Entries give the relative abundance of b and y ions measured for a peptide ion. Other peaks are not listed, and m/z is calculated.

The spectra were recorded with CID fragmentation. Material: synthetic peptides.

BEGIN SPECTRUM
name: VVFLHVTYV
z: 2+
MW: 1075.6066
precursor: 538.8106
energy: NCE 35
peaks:
199.144=22 b2,
281.150=48 y2,
346.213=7 b3,
348.216=1 b6 2+,
382.197=5 y3,
398.739=3 b7 2+,
439.742=11 y7 2+,
459.297=4 b4,
480.271=58 b8 2+,
481.266=28 y4,
489.276=2 y8 2+,
596.355=7 b5,
618.325=7 y5,
695.424=11 b6,
731.409=8 y6,
796.472=74 b7,
878.477=100 y7,
959.535=59 b8,
977.545=4 y8
END SPECTRUM

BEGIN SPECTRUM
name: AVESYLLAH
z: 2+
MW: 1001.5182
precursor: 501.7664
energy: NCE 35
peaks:
156.077=4 y1,
171.113=33 b2,
227.114=14 y2,
300.155=14 b3,
340.198=32 y3,
352.192=4 y6 2+,
387.187=14 b4,
416.714=19 y7 2+,
453.282=37 y4,
466.248=11 y8 2+,
550.251=12 b5,
616.345=25 y5,
663.335=14 b6,
703.377=39 y6,
776.419=12 b7,
832.420=100 y7,
847.456=4 b8
END SPECTRUM

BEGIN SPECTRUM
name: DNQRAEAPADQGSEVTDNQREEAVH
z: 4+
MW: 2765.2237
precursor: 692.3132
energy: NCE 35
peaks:
393.180=7 b7 2+,
433.209=2 y11 3+,
441.707=6 b8 2+,
477.225=11 b9 2+,
491.739=2 y8 2+,
514.237=1 b4,
534.739=5 b10 2+,
549.252=5 y9 2+,
566.927=6 y15 3+,
585.274=2 b5,
598.768=22 b11 2+,
599.776=22 y10 2+,
605.270=10 y16 3+,
627.279=9 b12 2+,
649.310=14 y11 2+,
661.300=56 y18 3+,
670.795=4 b13 2+,
684.979=6 y19 3+,
713.831=8 y12 2+,
714.317=22 b6,
727.993=1 y20 3+,
735.316=7 b14 2+,
757.348=21 y13 2+,
785.354=100 b7,
803.706=2 y22 3+,
835.374=2 b16 2+,
846.392=4 y23 3+,
849.888=13 y15 2+,
907.401=22 y16 2+,
942.920=10 y17 2+,
953.444=6 b9,
982.470=6 y8,
991.446=29 y18 2+,
1026.964=3 y19 2+,
1068.470=4 b10
END SPECTRUM

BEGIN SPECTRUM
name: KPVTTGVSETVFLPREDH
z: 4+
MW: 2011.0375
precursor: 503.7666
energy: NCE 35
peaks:
156.077=5 y1,
271.104=2 y2,
292.674=1 b6 2+,
325.223=4 b3,
327.154=7 y5 2+,
338.179=2 y8 3+,
342.208=23 b7 2+,
371.861=11 y9 3+,
383.696=9 y6 2+,
385.724=14 b8 2+,
400.146=2 y3,
414.875=5 y10 3+,
426.271=3 b4,
443.886=100 y11 3+,
450.245=29 b9 2+,
457.230=50 y7 2+,
476.909=12 y12 3+,
527.319=10 b5,
529.599=3 y14 3+,
538.307=2 b15 3+,
550.303=24 b11 2+,
556.247=5 y4,
557.288=93 y9 2+,
563.281=5 y15 3+,
581.321=14 b16 3+,
584.340=38 b6,
596.304=3 y16 3+,
619.663=15 b17 3+,
621.809=42 y10 2+,
623.838=12 b12 2+,
628.655=4 y17 3+,
653.300=7 y5,
665.325=91 y11 2+,
680.380=4 b13 2+,
683.409=52 b7,
714.859=2 y12 2+,
728.906=2 b14 2+,
743.370=3 y13 2+,
766.384=2 y6,
770.441=5 b8,
844.418=1 y15 2+,
871.478=2 b16 2+,
893.952=2 y16 2+,
899.483=2 b9,
913.453=2 y7
END SPECTRUM

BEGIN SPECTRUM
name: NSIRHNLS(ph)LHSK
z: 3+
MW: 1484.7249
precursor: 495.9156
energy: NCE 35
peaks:
202.082=5 b2,
234.145=5 y2,
304.667=5 b5 2+,
315.166=3 b3,
361.688=15 b6 2+,
371.204=3 y3,
418.230=18 b7 2+,
439.710=8 y7 2+,
471.267=10 b4,
484.288=100 y4,
586.290=15 y9 2+,
608.326=8 b5,
626.801=8 b10 2+,
642.832=35 y10 2+,
651.286=10 y5,
670.317=5 b11 2+,
686.348=8 y11 2+,
764.370=3 y6
END SPECTRUM

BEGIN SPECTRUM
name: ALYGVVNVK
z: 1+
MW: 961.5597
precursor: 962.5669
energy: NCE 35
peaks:
348.192=3 b3,
360.224=41 y3,
405.213=19 b4,
459.293=91 y4,
504.282=49 b5,
558.361=38 y5,
603.350=31 b6,
615.382=54 y6,
717.393=56 b7,
778.446=66 y7,
816.461=100 b8,
891.530=4 y8
END SPECTRUM

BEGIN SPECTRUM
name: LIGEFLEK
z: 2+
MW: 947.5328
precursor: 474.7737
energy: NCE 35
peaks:
227.175=23 b2,
389.239=2 y3,
413.239=2 b4,
418.232=1 y7 2+,
536.308=2 y4,
665.350=1 y5,
722.372=100 y6,
835.456=4 y7
END SPECTRUM

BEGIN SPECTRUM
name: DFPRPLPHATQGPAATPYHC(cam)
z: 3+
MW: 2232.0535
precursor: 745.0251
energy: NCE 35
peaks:
240.089=1 y3 2+,
263.103=2 b2,
316.107=22 y2,
339.139=5 y5 2+,
363.700=1 b6 2+,
410.176=1 y7 2+,
412.227=5 b7 2+,
458.703=27 y8 2+,
479.171=7 y3,
480.756=33 b8 2+,
487.213=5 y9 2+,
516.257=84 b4,
551.243=5 y10 2+,
566.799=65 b10 2+,
576.224=67 y4,
601.767=13 y11 2+,
613.309=5 b5,
630.828=88 b11 2+,
637.285=18 y12 2+,
659.339=75 b12 2+,
677.271=54 y5,
705.815=7 y13 2+,
707.865=68 b13 2+,
726.393=53 b6,
748.308=5 y6,
754.341=15 y14 2+,
778.902=62 b15 2+,
810.883=2 y15 2+,
819.345=9 y7,
823.446=9 b7,
829.426=75 b16 2+,
859.409=12 y16 2+,
877.952=3 b17 2+,
916.398=83 y8,
937.460=8 y17 2+,
959.484=100 b18 2+,
960.505=71 b8,
973.420=97 y9,
985.986=9 y18 2+,
1028.013=28 b19 2+,
1031.542=14 b9,
1101.478=7 y10,
1132.590=7 b10,
1202.526=26 y11,
1260.648=4 b11,
1273.563=10 y12,
1317.670=9 b12
END SPECTRUM